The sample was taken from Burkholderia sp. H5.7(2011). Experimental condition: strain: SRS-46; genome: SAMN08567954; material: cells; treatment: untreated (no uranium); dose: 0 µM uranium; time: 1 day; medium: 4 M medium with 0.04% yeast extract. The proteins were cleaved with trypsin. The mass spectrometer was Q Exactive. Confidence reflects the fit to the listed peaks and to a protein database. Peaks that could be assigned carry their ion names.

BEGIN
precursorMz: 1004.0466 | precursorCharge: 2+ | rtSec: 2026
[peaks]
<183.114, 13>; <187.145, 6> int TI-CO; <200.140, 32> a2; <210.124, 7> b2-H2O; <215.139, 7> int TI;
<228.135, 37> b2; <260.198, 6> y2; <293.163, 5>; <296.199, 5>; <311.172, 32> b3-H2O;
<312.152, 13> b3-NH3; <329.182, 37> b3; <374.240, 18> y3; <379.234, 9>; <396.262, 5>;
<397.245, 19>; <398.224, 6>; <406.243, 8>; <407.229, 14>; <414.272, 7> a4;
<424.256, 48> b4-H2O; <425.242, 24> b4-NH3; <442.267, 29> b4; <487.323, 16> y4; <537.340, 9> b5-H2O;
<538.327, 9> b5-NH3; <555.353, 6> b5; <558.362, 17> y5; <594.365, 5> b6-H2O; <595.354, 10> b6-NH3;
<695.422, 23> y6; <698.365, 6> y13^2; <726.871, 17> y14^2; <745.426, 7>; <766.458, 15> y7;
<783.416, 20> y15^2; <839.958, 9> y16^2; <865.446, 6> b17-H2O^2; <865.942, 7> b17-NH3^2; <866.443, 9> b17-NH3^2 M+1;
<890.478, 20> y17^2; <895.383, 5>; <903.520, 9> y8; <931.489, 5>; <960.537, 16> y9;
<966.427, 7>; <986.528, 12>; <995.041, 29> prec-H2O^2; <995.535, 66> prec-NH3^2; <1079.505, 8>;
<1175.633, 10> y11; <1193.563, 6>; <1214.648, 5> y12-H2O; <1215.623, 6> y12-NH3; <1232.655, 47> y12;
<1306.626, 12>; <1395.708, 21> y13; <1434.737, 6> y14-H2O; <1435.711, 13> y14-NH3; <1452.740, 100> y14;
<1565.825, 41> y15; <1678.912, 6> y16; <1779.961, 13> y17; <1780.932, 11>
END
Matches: {"QVTIIGYGSQGHAHALNLK": "99%"}
Mods: none
Formula: C89H143N27O26
Monoisotopic mass: 2006.0698 Da
Intensity explained: 85%
Cleavages seen: 15 of 18
Neutral mass: 2006.079 Da